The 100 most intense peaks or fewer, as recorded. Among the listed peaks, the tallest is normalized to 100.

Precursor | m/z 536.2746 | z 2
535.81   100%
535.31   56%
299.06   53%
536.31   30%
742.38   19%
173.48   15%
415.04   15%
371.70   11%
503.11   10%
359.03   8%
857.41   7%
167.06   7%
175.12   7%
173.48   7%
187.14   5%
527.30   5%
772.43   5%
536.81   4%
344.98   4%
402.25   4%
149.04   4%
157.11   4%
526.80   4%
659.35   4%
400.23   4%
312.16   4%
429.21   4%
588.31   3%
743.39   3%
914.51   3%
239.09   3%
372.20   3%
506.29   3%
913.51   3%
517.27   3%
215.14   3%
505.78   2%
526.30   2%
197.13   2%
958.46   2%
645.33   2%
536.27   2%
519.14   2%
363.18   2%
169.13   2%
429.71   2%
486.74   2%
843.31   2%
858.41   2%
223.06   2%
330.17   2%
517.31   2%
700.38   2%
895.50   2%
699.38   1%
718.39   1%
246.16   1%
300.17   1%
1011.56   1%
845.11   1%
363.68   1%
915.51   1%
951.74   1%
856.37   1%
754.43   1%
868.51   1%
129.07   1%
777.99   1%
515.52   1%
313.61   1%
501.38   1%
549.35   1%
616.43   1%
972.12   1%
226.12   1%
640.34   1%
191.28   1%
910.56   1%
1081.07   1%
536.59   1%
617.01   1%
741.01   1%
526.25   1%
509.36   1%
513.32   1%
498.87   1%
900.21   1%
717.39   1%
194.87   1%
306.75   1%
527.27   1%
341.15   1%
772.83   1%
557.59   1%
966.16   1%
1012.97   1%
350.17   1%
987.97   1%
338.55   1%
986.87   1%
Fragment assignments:
157.11	y1-H2O
175.12	y1
187.14	a2
197.13	b2-H2O
215.14	b2
246.16	y2
312.16	b3-H2O
330.17	b3
341.15	internal DPQ
363.18	y7-NH3^2
363.68	y7-NH3^2 iso1
371.70	y7^2
372.20	y7^2 iso1
402.25	y4
429.21	y8^2
429.71	y8^2 iso1
517.27	y5
527.27	prec-H2O^2
536.27	prec^2
645.33	y6
742.38	y7
743.39	y7 iso1
857.41	y8
858.41	y8 iso1
958.46	y9
Peptide matches:
* LTDPQDGVAR (confident)
Chemical formula: C44H74N14O17
Theoretical neutral mass: 1070.5356 Da
Mass error: -0.9 ppm
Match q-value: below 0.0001
Protein's organism: Chlamydomonas reinhardtii
Neutral mass: 1070.535 Da
Probably co-isolated: RPVAESLAAR, 2+, precursor 535.31. Ions: y5 517.31, b6 640.34, y7 717.39, b9 895.50, y9 913.51

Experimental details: This one is from Chlamydomonas reinhardtii. The sample: material: soluble secretome of mating gametes; extract: SDS-PAGE gel slice, tryptic digest. For digestion, trypsin was used. Measured on Orbitrap Fusion (HCD).